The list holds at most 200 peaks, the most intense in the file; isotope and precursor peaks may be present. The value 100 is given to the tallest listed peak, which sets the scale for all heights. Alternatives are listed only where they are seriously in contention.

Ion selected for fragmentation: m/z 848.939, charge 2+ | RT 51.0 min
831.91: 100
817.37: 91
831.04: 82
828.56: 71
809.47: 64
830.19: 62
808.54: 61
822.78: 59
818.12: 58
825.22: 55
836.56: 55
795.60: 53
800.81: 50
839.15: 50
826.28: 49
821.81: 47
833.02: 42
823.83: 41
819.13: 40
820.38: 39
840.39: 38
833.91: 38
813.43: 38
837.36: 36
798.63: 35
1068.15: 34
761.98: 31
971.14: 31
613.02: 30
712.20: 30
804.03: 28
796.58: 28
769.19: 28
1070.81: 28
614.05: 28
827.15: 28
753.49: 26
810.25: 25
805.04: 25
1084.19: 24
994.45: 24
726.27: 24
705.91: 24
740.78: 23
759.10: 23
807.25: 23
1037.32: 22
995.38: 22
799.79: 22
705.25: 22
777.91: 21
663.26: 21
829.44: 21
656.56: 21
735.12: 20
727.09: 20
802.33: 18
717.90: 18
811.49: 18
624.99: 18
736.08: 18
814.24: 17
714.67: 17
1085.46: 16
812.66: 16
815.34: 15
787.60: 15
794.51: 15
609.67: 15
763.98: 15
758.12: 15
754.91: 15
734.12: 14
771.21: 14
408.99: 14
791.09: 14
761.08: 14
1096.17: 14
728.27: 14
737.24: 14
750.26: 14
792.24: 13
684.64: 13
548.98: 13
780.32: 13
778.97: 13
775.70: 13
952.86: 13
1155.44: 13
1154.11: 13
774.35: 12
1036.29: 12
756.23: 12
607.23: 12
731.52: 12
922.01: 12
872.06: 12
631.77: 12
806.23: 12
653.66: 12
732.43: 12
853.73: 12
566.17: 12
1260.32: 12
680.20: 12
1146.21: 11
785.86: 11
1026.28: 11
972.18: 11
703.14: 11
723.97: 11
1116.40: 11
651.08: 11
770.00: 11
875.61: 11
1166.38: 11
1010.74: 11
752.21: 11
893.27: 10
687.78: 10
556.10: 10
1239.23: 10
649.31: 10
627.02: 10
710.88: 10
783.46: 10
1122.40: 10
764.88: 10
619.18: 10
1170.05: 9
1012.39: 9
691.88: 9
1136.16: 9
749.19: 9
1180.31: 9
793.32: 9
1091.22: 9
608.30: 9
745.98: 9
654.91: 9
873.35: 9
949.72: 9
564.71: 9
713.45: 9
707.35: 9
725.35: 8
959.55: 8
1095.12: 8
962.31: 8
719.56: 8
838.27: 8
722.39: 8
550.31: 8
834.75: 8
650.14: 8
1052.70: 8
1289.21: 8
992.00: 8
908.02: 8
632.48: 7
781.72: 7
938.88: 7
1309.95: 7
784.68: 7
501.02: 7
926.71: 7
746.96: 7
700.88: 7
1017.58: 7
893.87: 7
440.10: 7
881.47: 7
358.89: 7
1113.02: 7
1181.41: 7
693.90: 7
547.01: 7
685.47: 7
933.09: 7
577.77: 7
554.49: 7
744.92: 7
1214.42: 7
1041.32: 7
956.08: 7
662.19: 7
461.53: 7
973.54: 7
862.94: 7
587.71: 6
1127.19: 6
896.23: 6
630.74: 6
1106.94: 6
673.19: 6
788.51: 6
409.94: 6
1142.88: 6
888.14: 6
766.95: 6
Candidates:
1) SADLGVESIVIGM[+15.9949]PHR (prob. 60%)
2) anything else (prob. 40%)
Measured neutral mass: 1695.863 Da
Peak identities: 726.27 y6, 825.22 y7

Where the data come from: Proteolysis: trypsin. MS2 fragmentation method: CID. Fragment m/z values are accurate only to about 0.5.